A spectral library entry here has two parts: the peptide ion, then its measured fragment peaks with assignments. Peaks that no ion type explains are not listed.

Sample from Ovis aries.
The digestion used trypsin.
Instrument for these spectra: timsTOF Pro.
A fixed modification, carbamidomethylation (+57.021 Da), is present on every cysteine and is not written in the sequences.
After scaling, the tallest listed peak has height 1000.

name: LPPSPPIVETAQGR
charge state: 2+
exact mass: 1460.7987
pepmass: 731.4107
195.11/44 <int(PP)>;
211.14/50 <b2>;
282.14/36 <int(PPS)>;
395.23/73 <b4>;
431.24/33 <y4>;
485.76/42 <y9(2+)>;
492.28/30 <b5>;
532.28/26 <y5>;
534.30/643 <y10(2+)>;
568.82/37 <y11-H2O(2+)>;
577.82/53 <y11(2+)>;
626.34/181 <y12(2+)>;
661.32/36 <y6>;
674.86/1000 <y13(2+)>;
722.90/34 <p-NH3(2+)>;
760.39/69 <y7>;
970.53/99 <y9>;
1067.59/144 <y10>;
1068.59/184 <y10 M+1>;
1154.62/30 <y11>;
1251.68/191 <y12>
$$$$
Chance of being right: 0.99